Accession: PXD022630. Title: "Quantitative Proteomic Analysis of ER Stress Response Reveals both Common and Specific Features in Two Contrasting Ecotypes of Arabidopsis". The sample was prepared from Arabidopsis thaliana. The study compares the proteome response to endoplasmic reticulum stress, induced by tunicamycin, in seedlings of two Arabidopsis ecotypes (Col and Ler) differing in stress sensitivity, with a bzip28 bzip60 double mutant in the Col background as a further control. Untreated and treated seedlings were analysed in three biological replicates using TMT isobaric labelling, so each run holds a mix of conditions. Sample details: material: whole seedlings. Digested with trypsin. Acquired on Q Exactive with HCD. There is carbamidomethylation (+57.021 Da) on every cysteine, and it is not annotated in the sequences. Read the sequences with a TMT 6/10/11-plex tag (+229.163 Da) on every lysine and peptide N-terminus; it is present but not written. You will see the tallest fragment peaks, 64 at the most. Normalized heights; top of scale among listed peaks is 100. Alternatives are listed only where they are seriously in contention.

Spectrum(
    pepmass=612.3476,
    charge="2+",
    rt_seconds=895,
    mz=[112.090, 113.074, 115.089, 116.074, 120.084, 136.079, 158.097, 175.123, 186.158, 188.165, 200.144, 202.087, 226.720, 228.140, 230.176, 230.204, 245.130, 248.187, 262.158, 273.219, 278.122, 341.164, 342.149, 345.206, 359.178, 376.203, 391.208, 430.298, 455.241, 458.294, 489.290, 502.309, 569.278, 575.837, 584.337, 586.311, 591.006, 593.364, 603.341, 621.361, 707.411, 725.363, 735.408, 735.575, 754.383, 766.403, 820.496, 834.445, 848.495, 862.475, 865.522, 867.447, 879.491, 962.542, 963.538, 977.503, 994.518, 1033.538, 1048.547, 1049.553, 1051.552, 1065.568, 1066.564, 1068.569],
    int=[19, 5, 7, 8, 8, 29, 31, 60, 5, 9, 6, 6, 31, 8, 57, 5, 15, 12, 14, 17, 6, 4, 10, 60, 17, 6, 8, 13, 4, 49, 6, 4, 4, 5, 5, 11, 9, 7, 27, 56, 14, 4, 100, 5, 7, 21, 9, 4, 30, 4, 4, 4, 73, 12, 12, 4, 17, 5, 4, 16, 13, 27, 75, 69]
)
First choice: DLYNLNSR (prob. 0.99)
Mods: only the fixed ones | Formula: C50[13C]4H87N14[15N]O17 | Theoretical neutral mass: 1222.6509 Da | Error: +24.3 ppm | Bonds covered: 7 of 7 | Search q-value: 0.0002 | Residues the ladder does not order: none
Fragment ions:
175.123	y1
262.158	y2
376.203	y3
489.290	y4
603.341	y5
766.403	y6
879.491	y7
345.206	b1
458.294	b2
621.361	b3
735.408	b4
848.495	b5
962.542	b6
158.097	y1-NH3
245.130	y2-NH3
359.178	y3-NH3
586.311	y5-NH3
862.475	y7-NH3
430.298	a2
593.364	a3
707.411	a4
820.496	a5
200.144	int(NL-CO)
202.087	int(NS)
228.140	int(NL)
278.122	int(YN)
391.208	int(LYN)
112.090	imm(R-NH3)
136.079	imm(Y)
230.176	tag ion
963.538	b6 iso1